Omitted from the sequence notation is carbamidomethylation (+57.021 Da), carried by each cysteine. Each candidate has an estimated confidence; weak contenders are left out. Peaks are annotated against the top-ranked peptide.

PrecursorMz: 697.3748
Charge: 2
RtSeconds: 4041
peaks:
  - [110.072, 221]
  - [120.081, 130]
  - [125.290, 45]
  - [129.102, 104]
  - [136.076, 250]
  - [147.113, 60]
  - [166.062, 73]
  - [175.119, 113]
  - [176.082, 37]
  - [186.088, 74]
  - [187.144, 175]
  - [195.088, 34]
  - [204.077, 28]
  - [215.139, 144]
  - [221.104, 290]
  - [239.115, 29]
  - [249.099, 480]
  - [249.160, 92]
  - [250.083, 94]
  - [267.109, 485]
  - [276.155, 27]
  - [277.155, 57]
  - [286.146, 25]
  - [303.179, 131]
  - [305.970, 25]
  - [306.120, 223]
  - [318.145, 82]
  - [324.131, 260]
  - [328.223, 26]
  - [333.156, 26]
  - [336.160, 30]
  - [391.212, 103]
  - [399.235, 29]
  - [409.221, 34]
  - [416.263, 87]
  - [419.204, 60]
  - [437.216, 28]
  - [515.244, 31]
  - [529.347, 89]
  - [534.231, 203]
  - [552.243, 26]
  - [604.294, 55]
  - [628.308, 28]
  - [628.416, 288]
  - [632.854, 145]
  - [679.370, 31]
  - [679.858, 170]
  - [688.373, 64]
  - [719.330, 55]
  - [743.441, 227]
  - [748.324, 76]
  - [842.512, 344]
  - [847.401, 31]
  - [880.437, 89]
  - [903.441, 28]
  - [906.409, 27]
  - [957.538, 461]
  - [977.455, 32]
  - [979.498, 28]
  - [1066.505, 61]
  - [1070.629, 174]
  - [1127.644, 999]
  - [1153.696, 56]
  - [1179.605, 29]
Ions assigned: [(175.119, "y1"), (303.179, "y3"), (416.263, "y4"), (529.347, "y5"), (628.416, "y6"), (743.441, "y7"), (842.512, "y8"), (957.538, "y9"), (1070.629, "y10"), (1127.644, "y11"), (632.854, "y12²⁺"), (267.109, "b2"), (324.131, "b3"), (437.216, "b4"), (552.243, "b5"), (399.235, "y4-NH3"), (249.099, "b2-H2O"), (306.120, "b3-H2O"), (419.204, "b4-H2O"), (534.231, "b5-H2O"), (748.324, "b7-H2O"), (847.401, "b8-H2O"), (239.115, "a2"), (409.221, "a4"), (688.373, "precursor-H2O²⁺"), (195.088, "int. HG"), (110.072, "imm(H)")]
Leading candidate: EHGLDVDVIIGAR, probability 0.99
PTMs: none
Molecular formula: C60H100N18O20
Calculated mass: 1392.7361 Da
Precursor mass error: -0.8 ppm
Explained intensity: 66%
Backbone bonds with an ion: 11 of 12
Species: Clostridioides difficile
Measured neutral mass: 1392.735 Da
Order not fixed by the main ion series: G11-A12

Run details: The origin of the sample is Clostridioides difficile 630. Sample conditions: strain: 630; material: spores; extract: total spore proteins, urea 8 M. The protein sample was treated with trypsin for digestion. Tandem mass spectra were obtained on Q Exactive HF by means of HCD fragmentation.